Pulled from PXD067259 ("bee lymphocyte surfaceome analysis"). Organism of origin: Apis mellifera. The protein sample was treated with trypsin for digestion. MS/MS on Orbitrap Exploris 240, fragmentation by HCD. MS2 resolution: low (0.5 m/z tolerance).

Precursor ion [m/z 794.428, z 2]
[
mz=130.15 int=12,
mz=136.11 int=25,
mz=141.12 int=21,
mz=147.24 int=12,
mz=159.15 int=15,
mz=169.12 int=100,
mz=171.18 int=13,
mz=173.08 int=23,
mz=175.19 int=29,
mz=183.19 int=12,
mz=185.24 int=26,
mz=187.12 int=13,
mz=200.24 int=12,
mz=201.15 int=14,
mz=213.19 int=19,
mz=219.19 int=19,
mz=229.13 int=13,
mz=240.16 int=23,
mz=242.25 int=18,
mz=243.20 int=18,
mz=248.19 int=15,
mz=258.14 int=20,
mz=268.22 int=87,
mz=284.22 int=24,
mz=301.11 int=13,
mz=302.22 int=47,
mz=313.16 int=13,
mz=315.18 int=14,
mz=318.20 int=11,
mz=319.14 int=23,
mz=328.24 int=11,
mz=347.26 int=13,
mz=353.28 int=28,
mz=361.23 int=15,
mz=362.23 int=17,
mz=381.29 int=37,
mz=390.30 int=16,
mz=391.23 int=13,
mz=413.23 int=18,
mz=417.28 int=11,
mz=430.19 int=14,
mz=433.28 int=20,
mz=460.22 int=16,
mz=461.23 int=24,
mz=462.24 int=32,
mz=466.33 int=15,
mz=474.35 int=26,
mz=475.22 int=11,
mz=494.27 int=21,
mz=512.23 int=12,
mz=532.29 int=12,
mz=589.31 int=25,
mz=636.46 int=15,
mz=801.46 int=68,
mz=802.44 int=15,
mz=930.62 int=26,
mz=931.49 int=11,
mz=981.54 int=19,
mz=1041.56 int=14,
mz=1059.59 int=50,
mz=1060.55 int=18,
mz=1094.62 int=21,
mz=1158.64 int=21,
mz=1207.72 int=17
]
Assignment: PAVILLDETSSDVTK 99%
PTMs: none; Molecular formula: C69H118N16O26; Calculated monoisotopic mass: 1586.8403 Da; Matched intensity: 35%; Bond coverage: 10 of 14; From protein: Uncharacterized protein DDB_G0283697 isoform X1 (LOC409053, A0A7M7GV91); Species: Apis mellifera; Observed mass: 1586.841 Da
Identified fragments:
147.24: y1
248.19: y2
347.26: y3
462.24: y4
636.46: y6
981.54: y9
1094.62: y10
1207.72: y11
169.12: b2
268.22: b3
381.29: b4
494.27: b5
130.15: y1-NH3
532.29: y5-NH3
141.12: a2
240.16: a3
353.28: a4
466.33: a5